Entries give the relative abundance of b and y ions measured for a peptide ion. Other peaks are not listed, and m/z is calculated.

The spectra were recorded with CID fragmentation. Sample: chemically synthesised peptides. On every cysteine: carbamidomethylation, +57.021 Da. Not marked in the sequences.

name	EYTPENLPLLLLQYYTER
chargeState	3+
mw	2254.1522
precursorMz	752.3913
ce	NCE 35
|mass|I(rel)|Ion|
|-----|-----|-----|
|293.113|2|b2|
|304.162|19|y2|
|405.209|64|y3|
|430.201|7|y6^2|
|486.743|19|y7^2|
|543.285|14|y8^2|
|568.273|83|y4|
|599.827|5|y9^2|
|620.256|5|b5|
|656.369|10|y10^2|
|704.895|14|y11^2|
|731.336|93|y5|
|734.299|67|b6|
|847.383|7|b7|
|859.394|100|y6|
|882.980|5|y14^2|
|972.479|38|y7|
|1085.563|10|y8|
|1170.604|7|b10|
|1198.647|2|y9|
|1283.688|2|b11|

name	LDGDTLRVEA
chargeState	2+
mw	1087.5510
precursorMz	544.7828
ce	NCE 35
|mass|I(rel)|Ion|
|-----|-----|-----|
|219.098|5|y2|
|229.118|36|b2|
|286.140|4|b3|
|318.166|7|y3|
|344.703|3|y6^2|
|386.203|4|b7^2|
|401.167|17|b4|
|402.217|4|y7^2|
|430.727|9|y8^2|
|435.738|6|b8^2|
|474.267|32|y4|
|488.241|6|y9^2|
|500.259|100|b9^2|
|502.214|12|b5|
|587.351|25|y5|
|615.298|13|b6|
|688.399|34|y6|
|771.400|32|b7|
|803.426|8|y7|
|860.447|83|y8|
|870.468|33|b8|
|975.474|15|y9|
|999.511|3|b9|

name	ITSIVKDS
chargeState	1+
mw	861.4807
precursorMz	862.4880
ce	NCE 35
|mass|I(rel)|Ion|
|-----|-----|-----|
|302.171|6|b3|
|349.172|26|y3|
|415.255|8|b4|
|448.240|23|y4|
|514.324|29|b5|
|561.324|5|y5|
|642.419|15|b6|
|648.356|14|y6|
|749.404|5|y7|
|757.445|100|b7|

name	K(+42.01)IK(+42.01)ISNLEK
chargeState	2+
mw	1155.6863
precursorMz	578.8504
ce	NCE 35
|mass|I(rel)|Ion|
|-----|-----|-----|
|276.155|5|y2|
|284.197|17|b2|
|389.239|7|y3|
|437.256|3|y7^2|
|441.276|3|b7^2|
|454.302|57|b3|
|493.798|2|y8^2|
|503.282|14|y4|
|505.798|2|b8^2|
|567.386|21|b4|
|590.314|41|y5|
|654.419|6|b5|
|703.398|57|y6|
|768.461|5|b6|
|873.504|100|y7|
|881.545|10|b7|
|986.588|5|y8|
|1010.588|11|b8|

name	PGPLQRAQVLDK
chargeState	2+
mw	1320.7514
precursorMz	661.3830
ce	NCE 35
|mass|I(rel)|Ion|
|-----|-----|-----|
|252.134|2|b3|
|262.140|11|y2|
|337.198|4|y6^2|
|365.218|2|b4|
|375.224|13|y3|
|424.741|13|b8^2|
|474.292|43|y4|
|493.277|3|b5|
|530.817|20|b10^2|
|584.346|31|y10^2|
|588.330|100|b11^2|
|602.351|4|y5|
|612.857|34|y11^2|
|649.378|7|b6|
|673.388|4|y6|
|720.415|8|b7|
|829.489|7|y7|
|848.474|20|b8|
|947.542|27|b9|
|957.548|7|y8|
|1060.626|28|b10|
|1070.632|1|y9|
|1167.684|2|y10|
|1175.653|20|b11|

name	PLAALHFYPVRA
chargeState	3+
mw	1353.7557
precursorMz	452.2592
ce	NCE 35
|mass|I(rel)|Ion|
|-----|-----|-----|
|211.144|12|b2|
|282.181|4|b3|
|302.184|26|b6^2|
|303.174|3|y5^2|
|353.218|4|b4|
|375.719|25|b7^2|
|376.708|4|y6^2|
|442.277|34|y4|
|445.238|18|y7^2|
|466.302|8|b5|
|501.780|7|y8^2|
|505.777|1|b9^2|
|537.298|11|y9^2|
|555.311|3|b10^2|
|572.817|100|y10^2|
|603.361|13|b6|
|605.341|20|y5|
|629.359|55|y11^2|
|750.430|1|b7|
|752.409|21|y6|
|889.468|1|y7|

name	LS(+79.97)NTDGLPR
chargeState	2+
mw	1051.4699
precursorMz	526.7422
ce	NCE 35
|mass|I(rel)|Ion|
|-----|-----|-----|
|175.119|9|y1|
|272.172|100|y2|
|281.090|6|b2|
|385.256|10|y3|
|386.701|5|y7^2|
|442.277|56|y4|
|470.200|2|y8^2|
|496.180|9|b4|
|557.304|22|y5|
|611.207|22|b5|
|658.352|10|y6|
|668.229|1|b6|
|772.395|14|y7|
|781.313|12|b7|
|878.366|1|b8|
|939.393|5|y8|

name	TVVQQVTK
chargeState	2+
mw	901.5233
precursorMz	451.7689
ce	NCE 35
|mass|I(rel)|Ion|
|-----|-----|-----|
|147.113|2|y1|
|201.123|48|b2|
|248.160|5|y2|
|300.192|5|b3|
|347.229|2|y3|
|351.711|16|y6^2|
|401.245|2|y7^2|
|428.250|2|b4|
|475.287|5|y4|
|556.309|1|b5|
|603.346|17|y5|
|655.377|3|b6|
|702.414|100|y6|
|756.425|4|b7|